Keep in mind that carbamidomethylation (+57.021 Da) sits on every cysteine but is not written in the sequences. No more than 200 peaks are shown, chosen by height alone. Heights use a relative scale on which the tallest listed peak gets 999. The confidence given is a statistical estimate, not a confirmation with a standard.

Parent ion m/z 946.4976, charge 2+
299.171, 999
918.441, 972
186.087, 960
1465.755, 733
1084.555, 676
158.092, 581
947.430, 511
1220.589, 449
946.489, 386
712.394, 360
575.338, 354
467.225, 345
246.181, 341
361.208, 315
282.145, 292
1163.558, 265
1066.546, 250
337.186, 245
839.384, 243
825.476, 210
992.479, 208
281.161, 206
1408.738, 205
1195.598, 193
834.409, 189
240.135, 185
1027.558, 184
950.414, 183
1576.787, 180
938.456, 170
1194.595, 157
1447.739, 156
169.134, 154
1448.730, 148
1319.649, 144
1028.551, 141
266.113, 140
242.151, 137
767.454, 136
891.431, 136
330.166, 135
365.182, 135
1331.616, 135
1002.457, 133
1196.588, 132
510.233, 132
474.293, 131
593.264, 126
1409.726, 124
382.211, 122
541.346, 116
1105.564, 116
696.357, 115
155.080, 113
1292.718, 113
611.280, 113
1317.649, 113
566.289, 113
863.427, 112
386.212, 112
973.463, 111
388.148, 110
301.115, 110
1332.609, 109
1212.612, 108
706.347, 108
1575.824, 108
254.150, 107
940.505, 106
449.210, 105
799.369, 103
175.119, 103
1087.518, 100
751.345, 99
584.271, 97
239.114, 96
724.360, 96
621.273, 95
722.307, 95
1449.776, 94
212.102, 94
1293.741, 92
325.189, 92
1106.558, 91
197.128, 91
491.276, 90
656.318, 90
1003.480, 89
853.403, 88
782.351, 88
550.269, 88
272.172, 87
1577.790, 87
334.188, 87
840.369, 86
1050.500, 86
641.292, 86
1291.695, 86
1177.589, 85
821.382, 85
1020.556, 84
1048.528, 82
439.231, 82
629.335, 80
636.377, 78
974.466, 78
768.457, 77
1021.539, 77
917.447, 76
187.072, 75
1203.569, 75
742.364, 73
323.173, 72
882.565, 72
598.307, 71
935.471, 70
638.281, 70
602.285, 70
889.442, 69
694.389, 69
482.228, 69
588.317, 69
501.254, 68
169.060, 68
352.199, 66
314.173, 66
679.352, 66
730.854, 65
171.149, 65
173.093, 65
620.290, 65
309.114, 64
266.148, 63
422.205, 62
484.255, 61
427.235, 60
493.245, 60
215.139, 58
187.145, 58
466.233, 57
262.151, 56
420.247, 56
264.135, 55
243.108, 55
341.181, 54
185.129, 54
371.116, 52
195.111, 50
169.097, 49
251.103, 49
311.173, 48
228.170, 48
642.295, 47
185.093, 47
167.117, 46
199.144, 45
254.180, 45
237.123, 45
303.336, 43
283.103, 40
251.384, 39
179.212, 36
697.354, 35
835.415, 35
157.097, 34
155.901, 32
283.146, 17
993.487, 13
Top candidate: NALQGPVQGSDLHTIDVK (confident)
Modifications: none; Elemental formula: C81H134N24O28; Calculated monoisotopic mass: 1890.9799 Da; Precursor mass error: +0.4 ppm; Share of listed intensity explained: 46%; Cleavages seen: 13 of 17; Protein match: Peptidase S1 domain-containing protein (g.32084, A0A1B6F1C0); Protein positions: 221-238; Neutral mass: 1890.981 Da; Stretches of unproven order: N1-A2, P6-V7, G9-S10, V17-K18
Ions assigned: internal GP 155.08, a2 158.09, b2-NH3 169.06, internal PV-CO 169.13, internal AL 185.13, b2 186.09, internal TI-CO 187.15, internal PV 197.13, internal TI 215.14, y2-H2O 228.17, internal HT 239.11, internal LQ 242.15, y2 246.18, internal GPV 254.15, b3-H2O 281.16, b3-NH3 282.15, b3-NH3 isotope 283.15, b3 299.17, internal TID 330.17, internal LHT-H2O 334.19, internal LHT 352.20, y3 361.21, b4 427.24, b5-H2O 466.23, b5-NH3 467.23, y4 474.29, b5 484.26, y5 575.34, y11-NH3^2+ 598.31, y6-H2O 694.39, y13-NH3^2+ 696.36, y6 712.39, y7 825.48, b10-NH3 935.47, y8 940.51, precursor^2+ 946.49, y10-H2O 1066.55, y10 1084.56, b12-NH3 1163.56, y11-H2O 1194.60, y11-NH3 1195.60, y11 1212.61, b13 1317.65, y13 1408.74, y14-H2O 1447.74, y14 1465.76, y15-H2O 1575.82, y15-NH3 1576.79, y15-NH3 isotope 1577.79

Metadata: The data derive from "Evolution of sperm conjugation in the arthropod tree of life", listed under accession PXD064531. Sample conditions: organism: Cuerna striata; material: spermatostyles (pooled from several males); extract: SDS-PAGE gel slice, in-gel tryptic digest; fraction: gel slice 2. Proteins were digested with trypsin. Instrument for these spectra: Orbitrap Fusion Lumos.